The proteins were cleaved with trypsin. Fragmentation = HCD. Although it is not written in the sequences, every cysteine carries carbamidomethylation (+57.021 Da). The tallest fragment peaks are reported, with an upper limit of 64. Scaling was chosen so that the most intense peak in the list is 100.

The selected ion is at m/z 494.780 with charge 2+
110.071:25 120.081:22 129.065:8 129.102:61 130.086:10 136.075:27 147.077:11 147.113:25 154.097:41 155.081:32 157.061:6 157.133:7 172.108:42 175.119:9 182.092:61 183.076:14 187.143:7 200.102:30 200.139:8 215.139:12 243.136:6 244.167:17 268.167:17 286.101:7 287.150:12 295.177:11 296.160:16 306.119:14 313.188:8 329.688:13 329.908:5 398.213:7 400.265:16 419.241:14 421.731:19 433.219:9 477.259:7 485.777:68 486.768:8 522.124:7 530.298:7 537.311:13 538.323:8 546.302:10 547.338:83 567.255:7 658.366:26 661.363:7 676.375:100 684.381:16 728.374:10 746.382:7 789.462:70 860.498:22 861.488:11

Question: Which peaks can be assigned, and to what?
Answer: y(1) +K 147.11; y(2) +P 244.17; y(3) +R 400.27; y(4) +F 547.34; y(5) +E 676.38; y(6) +I 789.46; y(7) +A 860.50; b(2) +QA 200.10; b(3) +I 313.19; b(7)(2+) 421.73; y(1)-H2O 129.10; y(1)-NH3 130.09; y(4)-NH3 530.30; y(5)-H2O 658.37; y(5)-H2O(2+) 329.69; b(2)-H2O 182.09; b(2)-NH3 183.08; b(3)-H2O 295.18; b(3)-NH3 296.16; b(6)-NH3 728.37; a(2) 172.11; precursor-H2O(2+) 485.78; int(IE-CO) 215.14; int(IE) 243.14; int(EFR) 433.22; int(IEFR) 546.30; Imm-F 120.08

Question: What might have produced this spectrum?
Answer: QAIEFRPK
ID confidence: 0.99

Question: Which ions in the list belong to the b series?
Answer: b2, b3 and b7.

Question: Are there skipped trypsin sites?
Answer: No.

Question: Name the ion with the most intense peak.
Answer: m/z 676.375 is y(5): the last 5 residues (EFRPK), charge 1+.

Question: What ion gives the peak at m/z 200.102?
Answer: Peak at m/z 200.102, assigned b(2): the first 2 residues (QA), charge 1+.